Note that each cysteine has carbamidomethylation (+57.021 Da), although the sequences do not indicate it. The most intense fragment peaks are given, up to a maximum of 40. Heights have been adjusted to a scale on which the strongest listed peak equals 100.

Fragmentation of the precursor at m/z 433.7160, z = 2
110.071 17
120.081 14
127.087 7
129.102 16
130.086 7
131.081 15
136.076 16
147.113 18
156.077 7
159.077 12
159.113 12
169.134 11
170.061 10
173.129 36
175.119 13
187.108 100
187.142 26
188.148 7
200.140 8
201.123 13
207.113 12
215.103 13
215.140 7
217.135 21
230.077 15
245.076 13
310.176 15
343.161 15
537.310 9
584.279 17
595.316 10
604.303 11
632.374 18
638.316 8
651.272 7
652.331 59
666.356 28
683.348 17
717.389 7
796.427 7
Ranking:
1) DVDNLYK | very likely, 95%
Modified residues: none
Chemical formula: C38H59N9O14
Calculated mass: 865.4181 Da
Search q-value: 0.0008
Measured neutral mass: 865.417 Da
Labelled peaks:
129.10 → y1-H2O
130.09 → y1-NH3
136.08 → imm Y
147.11 → y1
187.11 → a2
215.10 → b2
310.18 → y2
343.16 → internal DNL
652.33 → y5

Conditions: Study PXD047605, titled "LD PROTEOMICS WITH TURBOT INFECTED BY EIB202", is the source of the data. The sample was sourced from Scophthalmus maximus. The sample: material: liver lipid droplets; time: 48 hours post-injection; treatment: PBS injection (control). The digesting enzyme was trypsin. Spectra from Q Exactive HF, fragmentation method HCD.